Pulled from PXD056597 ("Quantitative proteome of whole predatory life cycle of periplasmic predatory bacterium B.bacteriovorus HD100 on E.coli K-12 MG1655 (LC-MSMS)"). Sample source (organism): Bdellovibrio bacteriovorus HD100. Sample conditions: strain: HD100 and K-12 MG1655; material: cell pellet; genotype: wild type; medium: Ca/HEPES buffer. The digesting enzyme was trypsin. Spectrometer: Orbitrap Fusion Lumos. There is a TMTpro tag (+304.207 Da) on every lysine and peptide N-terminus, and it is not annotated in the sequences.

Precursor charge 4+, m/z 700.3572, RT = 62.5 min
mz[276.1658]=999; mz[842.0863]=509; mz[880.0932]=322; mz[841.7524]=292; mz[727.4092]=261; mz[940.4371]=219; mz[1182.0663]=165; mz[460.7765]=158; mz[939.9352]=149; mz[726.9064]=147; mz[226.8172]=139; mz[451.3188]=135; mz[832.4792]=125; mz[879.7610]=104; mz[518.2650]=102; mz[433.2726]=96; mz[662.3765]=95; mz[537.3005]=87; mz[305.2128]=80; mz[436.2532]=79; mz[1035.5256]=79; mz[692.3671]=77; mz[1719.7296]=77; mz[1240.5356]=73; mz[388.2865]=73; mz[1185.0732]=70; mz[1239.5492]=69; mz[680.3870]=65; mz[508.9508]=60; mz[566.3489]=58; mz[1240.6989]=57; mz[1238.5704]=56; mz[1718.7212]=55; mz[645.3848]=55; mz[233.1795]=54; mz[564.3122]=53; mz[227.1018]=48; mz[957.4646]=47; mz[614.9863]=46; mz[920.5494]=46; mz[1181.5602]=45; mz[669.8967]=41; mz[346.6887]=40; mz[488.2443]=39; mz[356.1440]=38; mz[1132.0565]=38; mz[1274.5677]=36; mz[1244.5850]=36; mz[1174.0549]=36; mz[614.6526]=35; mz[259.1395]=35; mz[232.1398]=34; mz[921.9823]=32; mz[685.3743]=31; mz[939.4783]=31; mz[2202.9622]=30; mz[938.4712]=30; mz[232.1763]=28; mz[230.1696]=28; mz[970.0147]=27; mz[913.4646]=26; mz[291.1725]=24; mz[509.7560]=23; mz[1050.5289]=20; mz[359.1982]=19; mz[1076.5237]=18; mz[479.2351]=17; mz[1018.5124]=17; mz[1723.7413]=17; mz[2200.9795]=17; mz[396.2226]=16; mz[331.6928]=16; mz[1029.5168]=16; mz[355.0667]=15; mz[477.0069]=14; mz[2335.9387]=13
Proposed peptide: MTYQEAMDRYGIDKPDTR
How sure: 90%
Calculated mass: 2797.4024 Da
Precursor error: -1.0 ppm
Matched intensity: 46%
Backbone bonds with an ion: 7 of 17
Protein match: Aspartate--tRNA(Asp/Asn) ligase (aspS, Q6MI59)
Neutral mass: 2797.400 Da
Stretches of unproven order: Y3-E5, A6-D8, R9-D13, P15-D16, T17-R18
Peaks accounted for:
m/z 276.17: y2+
m/z 488.24: y4+
m/z 920.55: y5+
m/z 460.78: y5++
m/z 508.95: y10+++
m/z 614.65: y13+++
m/z 436.25: b1+
m/z 537.30: b2+
m/z 957.46: b5+
m/z 1274.57: b8+
m/z 939.94: b13++
m/z 841.75: b16+++
m/z 259.14: y2-NH3+
m/z 940.44: b5-NH3+
m/z 645.38: int. DKP
m/z 305.21: whole tag
m/z 614.99: y13+++ M+1
m/z 842.09: b16+++ M+1